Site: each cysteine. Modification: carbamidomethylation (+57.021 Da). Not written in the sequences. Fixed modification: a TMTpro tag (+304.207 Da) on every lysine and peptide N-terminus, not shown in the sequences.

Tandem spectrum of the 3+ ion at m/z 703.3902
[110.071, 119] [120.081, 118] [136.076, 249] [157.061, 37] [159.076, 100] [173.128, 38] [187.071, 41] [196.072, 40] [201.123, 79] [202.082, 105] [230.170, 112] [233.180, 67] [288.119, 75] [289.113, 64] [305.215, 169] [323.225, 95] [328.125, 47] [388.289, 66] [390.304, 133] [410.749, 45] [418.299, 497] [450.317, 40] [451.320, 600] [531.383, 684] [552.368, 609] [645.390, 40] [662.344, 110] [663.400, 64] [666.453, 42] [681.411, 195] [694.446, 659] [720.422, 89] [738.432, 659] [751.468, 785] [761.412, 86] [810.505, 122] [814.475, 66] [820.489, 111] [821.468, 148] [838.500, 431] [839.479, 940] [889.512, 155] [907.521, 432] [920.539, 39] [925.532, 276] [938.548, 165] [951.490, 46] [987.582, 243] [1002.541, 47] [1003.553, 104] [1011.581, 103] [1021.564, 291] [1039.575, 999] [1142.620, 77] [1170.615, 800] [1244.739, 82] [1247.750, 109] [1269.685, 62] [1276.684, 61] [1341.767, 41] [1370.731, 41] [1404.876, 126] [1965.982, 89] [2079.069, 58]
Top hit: ILYGSSNMVTGETK
Confidence: 99%
Modifications: only the fixed ones | Calculated mass: 2107.1480 Da | Cleavages seen: 13 of 13 | Termini: one end was not made by the enzyme | Stretches of unproven order: none
Explained peaks: 136.076: immonium Y; 159.076: internal TG; 173.128: internal VT-CO; 187.071: internal GE; 201.123: internal VT; 202.082: internal SN; 288.119: internal TGE; 289.113: internal SSN; 305.215: intact tag; 390.304: a1; 418.299: b1; 451.320: y1; 531.383: b2; 552.368: y2; 663.400: y3-H2O; 666.453: a3; 681.411: y3; 694.446: b3; 720.422: y4-H2O; 738.432: y4; 751.468: b4; 810.505: a5; 820.489: b5-H2O; 821.468: y5-H2O; 838.500: b5; 839.479: y5; 907.521: b6-H2O; 920.539: y6-H2O; 925.532: b6; 938.548: y6; 1011.581: a7; 1021.564: b7-H2O; 1039.575: b7; 1142.620: a8; 1170.615: b8; 1269.685: b9; 1370.731: b10

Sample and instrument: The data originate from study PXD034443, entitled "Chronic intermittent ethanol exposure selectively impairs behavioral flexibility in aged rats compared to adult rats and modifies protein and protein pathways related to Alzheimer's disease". The sample material stems from Rattus norvegicus. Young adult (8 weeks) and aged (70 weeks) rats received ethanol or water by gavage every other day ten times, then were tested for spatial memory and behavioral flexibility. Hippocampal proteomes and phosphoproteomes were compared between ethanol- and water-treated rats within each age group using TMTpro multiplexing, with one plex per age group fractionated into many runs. The sample: material: hippocampus; time: aged (70 weeks old at start); tmt mix: ethanol gavage and water gavage rats; fraction: 13. Proteins were cut into peptides with trypsin. The peptides were measured on Q Exactive HF.